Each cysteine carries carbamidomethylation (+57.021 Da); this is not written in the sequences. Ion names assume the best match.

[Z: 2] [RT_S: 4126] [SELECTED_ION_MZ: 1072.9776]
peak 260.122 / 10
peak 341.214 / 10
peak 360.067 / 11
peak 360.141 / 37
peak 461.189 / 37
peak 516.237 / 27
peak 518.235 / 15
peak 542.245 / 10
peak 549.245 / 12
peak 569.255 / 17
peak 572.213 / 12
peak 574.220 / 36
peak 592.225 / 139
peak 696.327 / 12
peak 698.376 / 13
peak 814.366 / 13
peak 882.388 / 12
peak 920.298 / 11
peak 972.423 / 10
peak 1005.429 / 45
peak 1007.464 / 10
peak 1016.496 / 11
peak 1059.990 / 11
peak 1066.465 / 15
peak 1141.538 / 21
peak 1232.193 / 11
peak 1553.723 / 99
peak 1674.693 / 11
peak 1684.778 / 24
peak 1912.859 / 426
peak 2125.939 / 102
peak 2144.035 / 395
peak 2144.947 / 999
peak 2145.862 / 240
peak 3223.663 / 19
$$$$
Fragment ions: 341.214 = y3, 360.141 = internal PMM, 461.189 = b4, 542.245 = internal PDSIE, 574.220 = b5-H2O, 592.225 = b5, 698.376 = y6, 1007.464 = y18^2, 1141.538 = y10, 1553.723 = y14, 1684.778 = y15, 1912.859 = y17, 2144.947 = precursor
Peptide matches:
* MTPMMPDSIEANEDIEPPK [strong]
Modifications: none | Monoisotopic mass: 2143.9476 Da | Precursor error: -3.2 ppm | Measured neutral mass: 2143.941 Da | Residues whose order the peaks leave open: P3-M4, P6-I9, E10-E13, D14-E16, P17-K19

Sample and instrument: Cleavage enzyme: trypsin. For these measurements the instrument was timsTOF Pro.